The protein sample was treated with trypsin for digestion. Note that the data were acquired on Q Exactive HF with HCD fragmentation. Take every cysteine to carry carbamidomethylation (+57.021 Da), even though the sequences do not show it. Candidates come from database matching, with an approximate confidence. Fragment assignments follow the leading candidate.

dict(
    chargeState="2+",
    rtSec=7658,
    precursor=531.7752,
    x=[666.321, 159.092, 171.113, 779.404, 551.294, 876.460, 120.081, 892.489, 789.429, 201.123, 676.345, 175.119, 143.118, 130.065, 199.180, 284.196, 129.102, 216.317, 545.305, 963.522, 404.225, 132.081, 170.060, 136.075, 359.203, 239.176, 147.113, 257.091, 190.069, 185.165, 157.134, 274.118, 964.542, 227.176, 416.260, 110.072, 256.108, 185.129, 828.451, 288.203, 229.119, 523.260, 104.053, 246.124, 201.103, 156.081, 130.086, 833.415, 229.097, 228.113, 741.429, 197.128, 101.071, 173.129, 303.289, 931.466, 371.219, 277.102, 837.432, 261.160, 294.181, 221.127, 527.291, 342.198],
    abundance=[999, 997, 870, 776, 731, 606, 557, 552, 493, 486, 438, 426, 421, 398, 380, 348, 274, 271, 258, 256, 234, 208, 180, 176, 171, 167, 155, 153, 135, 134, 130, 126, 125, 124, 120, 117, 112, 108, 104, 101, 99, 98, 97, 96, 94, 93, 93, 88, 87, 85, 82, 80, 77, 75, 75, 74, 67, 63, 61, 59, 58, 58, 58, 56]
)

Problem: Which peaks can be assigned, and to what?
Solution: 159.092 (Imm-W); 876.460 (y(7)+); 789.429 (y(6)+); 676.345 (y(5)+); 175.119 (y(1)+); 545.305 (y(4)+); 274.118 (b(2)+); 416.260 (y(3)+); 256.108 (b(2)-H2O+); 288.203 (y(2)+); 523.260 (parent-NH3++); 104.053 (Imm-M); 246.124 (a(2)+); 101.071 (Imm-Q); 527.291 (y(4)-H2O+)

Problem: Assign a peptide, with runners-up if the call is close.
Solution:
#1 WSLMEQIR (99%)

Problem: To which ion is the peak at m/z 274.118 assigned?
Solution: m/z 274.118 is b(2)+: the first 2 residues (WS), charge 1+.

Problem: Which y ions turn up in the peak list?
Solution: y1, y2, y3, y4, y5, y6 and y7.

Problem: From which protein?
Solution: RAB11-binding protein RELCH (RELCH, Q9P260), residues 374 to 381.

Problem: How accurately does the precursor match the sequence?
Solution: m/z (calc) = 531.7737; error = +2.9 ppm.